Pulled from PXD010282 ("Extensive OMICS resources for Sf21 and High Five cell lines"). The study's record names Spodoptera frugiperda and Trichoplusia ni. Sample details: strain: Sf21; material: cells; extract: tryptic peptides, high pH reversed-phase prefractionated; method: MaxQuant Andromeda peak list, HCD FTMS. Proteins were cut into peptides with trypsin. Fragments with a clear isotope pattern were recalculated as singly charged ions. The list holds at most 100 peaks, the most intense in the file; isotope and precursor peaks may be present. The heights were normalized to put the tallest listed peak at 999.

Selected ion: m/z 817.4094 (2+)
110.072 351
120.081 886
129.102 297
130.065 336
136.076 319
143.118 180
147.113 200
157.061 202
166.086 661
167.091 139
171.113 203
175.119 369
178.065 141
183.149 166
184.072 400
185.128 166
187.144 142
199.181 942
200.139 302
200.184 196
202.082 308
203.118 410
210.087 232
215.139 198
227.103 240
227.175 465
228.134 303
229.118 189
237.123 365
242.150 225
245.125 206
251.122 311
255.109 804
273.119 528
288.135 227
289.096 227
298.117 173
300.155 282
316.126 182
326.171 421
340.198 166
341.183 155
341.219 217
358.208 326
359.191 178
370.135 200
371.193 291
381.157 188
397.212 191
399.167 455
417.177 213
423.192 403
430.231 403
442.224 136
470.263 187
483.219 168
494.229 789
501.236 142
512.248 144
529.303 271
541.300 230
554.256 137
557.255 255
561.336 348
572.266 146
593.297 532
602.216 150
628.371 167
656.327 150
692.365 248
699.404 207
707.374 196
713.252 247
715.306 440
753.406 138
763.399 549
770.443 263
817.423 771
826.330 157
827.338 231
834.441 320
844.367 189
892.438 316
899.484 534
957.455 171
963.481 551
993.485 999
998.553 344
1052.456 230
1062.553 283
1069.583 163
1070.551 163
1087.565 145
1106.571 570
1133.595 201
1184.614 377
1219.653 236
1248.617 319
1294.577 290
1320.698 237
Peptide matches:
* GGSALDAVEAAVVAM(ox)EK (99%)
Chemical formula: C68H116N18O26S
Theoretical neutral mass: 1632.8029 Da
Bond coverage: 13 of 16
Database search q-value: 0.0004
Order not shown by the fragments: G1-S3, M15-E16
Peaks accounted for: 255.109 -> b4-H2O, 494.229 -> y4, 963.481 -> y9, 763.399 -> y7, 899.484 -> y9-CH4SO, 593.297 -> y5, 273.119 -> b4, 423.192 -> y3, 430.231 -> y4-CH4SO, 184.072 -> b3-H2O, 1184.614 -> y12-CH4SO, 998.553 -> y10-CH4SO, 834.441 -> y8, 1248.617 -> y12, 202.082 -> b3, 129.102 -> y1-H2O, 371.193 -> ALDA internal, 1062.553 -> y10, 300.155 -> ALD internal, 529.303 -> y5-CH4SO, 770.443 -> y8-CH4SO, 692.365 -> y6, 242.150 -> AAV internal, 341.219 -> AAVV internal, 699.404 -> y7-CH4SO, 245.125 -> a4, 1133.595 -> y11, 147.113 -> y1, 359.191 -> y3-CH4SO, 483.219 -> b6-H2O, 628.371 -> y6-CH4SO, 572.266 -> b7, 501.236 -> b6, 554.256 -> b7-H2O